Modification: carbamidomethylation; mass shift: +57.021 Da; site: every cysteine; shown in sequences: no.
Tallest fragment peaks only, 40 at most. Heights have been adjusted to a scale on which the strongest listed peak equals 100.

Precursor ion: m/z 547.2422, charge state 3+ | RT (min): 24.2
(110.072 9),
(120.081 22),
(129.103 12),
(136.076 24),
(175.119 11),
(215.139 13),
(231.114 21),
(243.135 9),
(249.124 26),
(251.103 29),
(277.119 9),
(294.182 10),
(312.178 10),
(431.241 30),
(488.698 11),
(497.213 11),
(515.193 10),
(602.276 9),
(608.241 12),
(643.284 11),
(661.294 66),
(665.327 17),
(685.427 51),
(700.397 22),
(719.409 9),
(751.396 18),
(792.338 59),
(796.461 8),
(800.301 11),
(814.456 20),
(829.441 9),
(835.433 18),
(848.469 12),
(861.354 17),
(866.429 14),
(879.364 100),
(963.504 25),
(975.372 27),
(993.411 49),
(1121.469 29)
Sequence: EFLEGANSMDDHFK
Assignment confidence: 0.99
Close rivals: none found
Mods: none
Calculated monoisotopic mass: 1638.6984 Da
Precursor mass error: +3.9 ppm
Intensity explained: 57%
Bonds covered: 8 of 13
Fragment assignments: y2 +FK = 294.182, y3 +H = 431.241, y5 +DD = 661.294, y6 +M = 792.338, y7 +S = 879.364, y8 +N = 993.411, y8++ = 497.213, y10 +GA = 1121.469, b2 +EF = 277.119, y1-H2O = 129.103, y5-H2O = 643.284, y7-H2O = 861.354, y8-NH3++ = 488.698, a2 = 249.124, internal LE-CO = 215.139, internal LE = 243.135, internal DDHF = 515.193, H immonium = 110.072, F immonium = 120.081

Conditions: The origin of the sample is Polytomella sp. SAG 198.80. Experimental condition: strain: SAG 198.80; material: cells; medium: HAP medium with acetate (1 gC/L); time: exponential growth phase. The digestion used trypsin. The spectra were recorded on Q Exactive HF.